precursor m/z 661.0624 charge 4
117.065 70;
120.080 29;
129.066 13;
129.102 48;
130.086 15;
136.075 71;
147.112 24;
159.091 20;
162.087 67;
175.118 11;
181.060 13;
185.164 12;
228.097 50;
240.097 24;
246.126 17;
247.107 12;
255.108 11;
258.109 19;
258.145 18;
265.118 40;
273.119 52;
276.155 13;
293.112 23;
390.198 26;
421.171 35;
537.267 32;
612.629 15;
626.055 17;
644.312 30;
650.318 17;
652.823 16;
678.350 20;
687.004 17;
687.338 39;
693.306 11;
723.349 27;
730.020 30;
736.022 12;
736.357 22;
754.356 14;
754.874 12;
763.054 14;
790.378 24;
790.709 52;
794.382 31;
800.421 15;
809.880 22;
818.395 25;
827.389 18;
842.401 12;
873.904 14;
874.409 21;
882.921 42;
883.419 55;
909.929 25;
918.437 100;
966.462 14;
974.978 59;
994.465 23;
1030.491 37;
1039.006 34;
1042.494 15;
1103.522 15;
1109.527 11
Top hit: [+57.0215]-SQYEQLAEQNRKDAEAWFNEK
Certainty: weak
Alternatives: none
Ions assigned: 918.437 is y15++; 136.075 is Imm-Y; 117.065 is a1; 974.978 is y16++; 883.419 is y14++ isotope; 790.709 is y19+++ isotope; 273.119 is b2; 129.102 is y1-H2O; 882.921 is y14++; 265.118 is internal YE-CO; 1030.491 is y17-NH3++; 421.171 is internal QYE; 1039.006 is y17++; 537.267 is y4; 794.382 is y6; 120.080 is Imm-F; 723.349 is y5; 390.198 is y3; 818.395 is y13++; 909.929 is y15-NH3++; 790.378 is y19+++; 147.112 is y1; 240.097 is internal EQ-H2O; 293.112 is internal YE; 994.465 is y8; 736.357 is y18+++ isotope; 809.880 is y13-NH3++; 874.409 is y14-NH3++; 159.091 is Imm-W; 258.109 is internal EQ; 258.145 is y2-H2O; 650.318 is y16+++; 612.629 is y15+++; 1103.522 is y18++; 130.086 is y1-NH3; 966.462 is y16-NH3++; 873.904 is y14-H2O++; 276.155 is y2; 736.022 is y18+++; 255.108 is b2-H2O

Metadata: The sample derives from Mus musculus. The sample: material: keratinocytes; genotype: Cre-inducible TurboID-MAP3K1 transgenic. enzyme=trypsin. Run on Orbitrap Eclipse, fragmented with HCD.